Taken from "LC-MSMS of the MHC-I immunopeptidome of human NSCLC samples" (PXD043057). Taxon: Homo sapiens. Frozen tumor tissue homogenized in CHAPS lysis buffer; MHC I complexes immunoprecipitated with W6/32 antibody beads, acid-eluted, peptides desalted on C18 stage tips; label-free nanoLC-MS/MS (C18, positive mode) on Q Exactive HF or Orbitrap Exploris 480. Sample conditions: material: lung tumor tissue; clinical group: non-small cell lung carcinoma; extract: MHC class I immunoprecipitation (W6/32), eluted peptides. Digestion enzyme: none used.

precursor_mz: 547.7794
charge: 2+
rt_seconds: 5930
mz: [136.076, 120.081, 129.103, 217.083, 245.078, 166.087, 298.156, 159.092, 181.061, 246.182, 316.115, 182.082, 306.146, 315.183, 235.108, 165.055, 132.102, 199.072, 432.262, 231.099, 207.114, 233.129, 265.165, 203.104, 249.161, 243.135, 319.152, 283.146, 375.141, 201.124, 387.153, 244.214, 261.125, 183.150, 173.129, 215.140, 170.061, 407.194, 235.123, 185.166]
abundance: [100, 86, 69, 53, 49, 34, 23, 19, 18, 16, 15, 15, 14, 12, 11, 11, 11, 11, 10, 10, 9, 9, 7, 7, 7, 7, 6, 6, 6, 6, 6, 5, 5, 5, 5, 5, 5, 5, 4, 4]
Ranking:
1. DEAAYIWKV	0.99
Modified residues: none | Formula: C52H75N11O15 | Theoretical neutral mass: 1093.5444 Da | Matched intensity: 40% | Backbone bonds with an ion: 5 of 8 | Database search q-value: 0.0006 | Source protein: Denticleless protein homolog (DTL, Q9NZJ0) | Residues: 338-346 | Observed mass: 1093.544 Da | Stretches of unproven order: D1-E2, Y5-I6, K8-V9
Fragment matches:
mz,ion
136.076,imm. Y
159.092,imm. W
217.083,a(2)
245.078,b(2)
246.182,y(2)
306.146,internal AAY
316.115,b(3)
387.153,b(4)
432.262,y(3)